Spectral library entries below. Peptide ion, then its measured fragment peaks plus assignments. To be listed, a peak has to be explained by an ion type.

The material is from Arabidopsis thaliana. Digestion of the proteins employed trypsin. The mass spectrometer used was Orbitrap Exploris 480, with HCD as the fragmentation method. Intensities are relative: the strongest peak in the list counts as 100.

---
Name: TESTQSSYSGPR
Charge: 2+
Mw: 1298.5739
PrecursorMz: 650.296
MZ: [136.077,175.118,203.102,231.097,666.314,753.345,881.416,982.446,1069.481]
int: [22,34,93,63,41,77,39,25,100]
assignment: ["immonium Y","y1","a2","b2","y6","y7","y8","y9","y10"]
Match probability: 0.99

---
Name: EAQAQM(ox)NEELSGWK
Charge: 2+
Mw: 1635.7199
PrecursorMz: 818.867
MZ: [129.102,147.113,159.092,173.092,183.076,200.103,201.087,311.136,329.147,333.196,382.172,390.214,477.245,590.330,709.818,719.377,962.463,1045.493,1109.506,1220.505,1244.583,1308.585]
int: [54,41,13,12,47,31,15,100,33,11,18,26,52,17,21,29,36,31,30,12,34,30]
assignment: ["y1-H2O","y1","immonium W","a2","b2-H2O","internal-AQ","b2","b3-H2O","b3","y2","b4-H2O","y3","y4","y5","y12-H2O^2+","y6","y8","y9-CH4SO","y9","y10-NH3","y11-CH4SO","y11"]
Match probability: 0.99

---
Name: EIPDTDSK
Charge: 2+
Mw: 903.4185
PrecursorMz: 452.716
MZ: [129.102,130.086,147.112,215.139,225.122,234.145,243.134,314.135,331.652,349.170,429.161,450.218,516.195,565.244,644.288,662.299]
int: [51,14,21,100,6,35,5,6,43,6,30,19,6,24,6,77]
assignment: ["y1-H2O","y1-NH3","y1","a2","b2-H2O","y2","b2","internal-PDT","y6^2+","y3","internal-PDTD","y4","internal-PDTDS","y5","y6-H2O","y6"]
Match probability: 0.99

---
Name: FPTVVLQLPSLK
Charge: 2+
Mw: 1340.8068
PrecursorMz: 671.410
MZ: [120.081,129.102,130.086,147.112,173.128,181.097,183.149,199.106,201.123,211.144,217.133,242.151,245.128,280.163,298.177,328.169,341.218,397.245,444.281,597.875,798.509,897.577,996.636]
int: [100,49,18,39,30,17,14,13,32,12,30,12,22,15,18,14,13,13,82,20,41,40,29]
assignment: ["immonium F","y1-H2O","y1-NH3","y1","internal-TV-CO","internal-PT-H2O","internal-LP-CO","internal-PT","internal-TV","internal-LP","a2","internal-LQ","b2","internal-PTV-H2O","internal-PTV","b3-H2O","internal-VLQ","internal-PTVV","y4","y11^2+","y7","y8","y9"]
Match probability: 0.99

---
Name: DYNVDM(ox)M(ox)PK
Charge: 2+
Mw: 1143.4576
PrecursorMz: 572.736
MZ: [129.102,130.086,136.075,147.112,244.164,251.102,279.095,653.263,752.324,866.366]
int: [100,27,39,38,10,66,14,9,10,8]
assignment: ["y1-H2O","y1-NH3","immonium Y","y1","y2","a2","b2","y5","y6","y7"]
Match probability: 0.99

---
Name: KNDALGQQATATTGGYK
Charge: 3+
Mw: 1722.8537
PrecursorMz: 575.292
MZ: [129.102,130.086,136.075,147.113,391.182,424.221,525.271,542.291,591.294,599.317,626.317,697.352,798.397,837.425,869.433]
int: [100,31,24,72,16,15,15,27,28,16,26,24,46,34,28]
assignment: ["y1-H2O","y1-NH3","immonium Y","y1","y8-NH3^2+","y4","y5","b5","b12-H2O^2+","b6","y6","y7","y8","b8-H2O","y9"]
Match probability: 0.99